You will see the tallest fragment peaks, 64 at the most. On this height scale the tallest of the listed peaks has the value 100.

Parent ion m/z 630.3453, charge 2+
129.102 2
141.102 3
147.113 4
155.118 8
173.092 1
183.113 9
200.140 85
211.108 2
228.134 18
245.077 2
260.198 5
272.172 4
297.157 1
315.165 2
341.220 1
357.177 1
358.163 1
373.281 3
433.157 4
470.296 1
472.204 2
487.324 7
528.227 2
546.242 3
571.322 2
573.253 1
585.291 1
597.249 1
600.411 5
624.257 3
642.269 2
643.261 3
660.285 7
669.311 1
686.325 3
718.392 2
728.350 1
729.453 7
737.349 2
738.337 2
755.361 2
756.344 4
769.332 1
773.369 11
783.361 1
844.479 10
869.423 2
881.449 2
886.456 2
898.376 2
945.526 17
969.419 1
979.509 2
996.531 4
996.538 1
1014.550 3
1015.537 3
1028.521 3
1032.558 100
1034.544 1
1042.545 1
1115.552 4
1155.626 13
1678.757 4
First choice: NISTDELNILK (0.99)
Elemental formula: C54H94N14O20 | Monoisotopic mass: 1258.6769 Da | Precursor mass error: -0.7 ppm | Intensity explained: 77% | Bond coverage: 9 of 10 | Protein: FIT family protein CG10671 (LOC113495748, A0A7E5VQ57) | Position in protein: 232-242 | Taxon: Trichoplusia ni | Residues the ladder does not order: N1-I2
Peak labels:
129.102: y1-H2O
147.113: y1
200.140: a2
211.108: b2-NH3
228.134: b2
245.077: internal-DE
260.198: y2
297.157: b3-H2O
315.165: b3
341.220: internal-LNI
357.177: internal-ELN
358.163: internal-DEL
373.281: y3
433.157: internal-STDE
470.296: y4-NH3
472.204: internal-DELN
487.324: y4
600.411: y5
642.269: b6-H2O
643.261: b6-NH3
660.285: b6
729.453: y6
755.361: b7-H2O
756.344: b7-NH3
773.369: b7
844.479: y7
945.526: y8
1014.550: y9-H2O
1015.537: y9-NH3
1032.558: y9

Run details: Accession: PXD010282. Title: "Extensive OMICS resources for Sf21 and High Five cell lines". Species in the dataset: Spodoptera frugiperda and Trichoplusia ni. Conditions of this sample: strain: High Five; material: cells; extract: tryptic peptides, high pH reversed-phase prefractionated; method: MaxQuant Andromeda peak list, HCD FTMS. Protein digestion was performed with trypsin. Fragment m/z values are singly charged equivalents where a charge could be assigned, and as recorded otherwise.